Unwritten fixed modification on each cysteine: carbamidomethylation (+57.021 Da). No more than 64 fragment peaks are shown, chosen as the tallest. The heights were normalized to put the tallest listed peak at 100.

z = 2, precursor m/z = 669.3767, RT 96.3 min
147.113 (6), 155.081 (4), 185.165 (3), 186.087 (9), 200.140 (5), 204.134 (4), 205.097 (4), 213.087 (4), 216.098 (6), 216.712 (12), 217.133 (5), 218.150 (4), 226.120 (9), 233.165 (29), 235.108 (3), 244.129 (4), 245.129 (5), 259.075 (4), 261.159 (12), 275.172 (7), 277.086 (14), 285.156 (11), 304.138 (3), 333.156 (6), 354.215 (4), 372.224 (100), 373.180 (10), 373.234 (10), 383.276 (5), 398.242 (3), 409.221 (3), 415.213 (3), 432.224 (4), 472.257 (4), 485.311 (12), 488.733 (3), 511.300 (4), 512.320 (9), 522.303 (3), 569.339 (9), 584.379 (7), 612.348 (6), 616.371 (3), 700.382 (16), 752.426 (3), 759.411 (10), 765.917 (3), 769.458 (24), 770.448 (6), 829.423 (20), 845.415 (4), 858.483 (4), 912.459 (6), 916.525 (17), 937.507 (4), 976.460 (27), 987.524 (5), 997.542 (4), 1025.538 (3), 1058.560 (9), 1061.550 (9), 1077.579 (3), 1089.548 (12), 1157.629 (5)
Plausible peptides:
  LFSNFLGADLLK (very likely, 90%)
Modified residues: none | Elemental formula: C64H100N14O17 | Monoisotopic mass: 1336.7391 Da | Precursor mass error: -0.2 ppm | Backbone bonds with an ion: 3 of 11 | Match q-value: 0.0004 | Species: Bos taurus | Stretches of unproven order: L1-F2, S3-L6, G7-L11
Identified fragments: y1 (147.113) | a2 (233.165) | b2 (261.159) | y6 (616.371) | b10-NH3 (1061.550) | y10 (1077.579)
Probable second peptide in the scan: RLLEGMEM(ox)IFGQVIPGAK, charge 3, m/z 669.02; its peaks: y2 (218.150) | y3 (275.172) | y4 (372.224) | b3 (383.276) | y5 (485.311) | b4 (512.320) | b5 (569.339) | y6 (584.379) | b6 (700.382) | y8 (769.458) | b7 (829.423) | y9 (916.525) | b8 (976.460) | b9 (1089.548)

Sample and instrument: Sample species: Bos taurus. Frozen pituitary tissue was bead-homogenised and the protein extracted, then digested with the PreOmics iST kit. Label-free LC-MS/MS used an M-Class UPLC coupled to a Q Exactive HF-X in random order. Proteins were quantified with MaxQuant. Recorded for this sample: material: anterior pituitary; time: 21 weeks of age. The protease used was trypsin. The fragmentation method was HCD.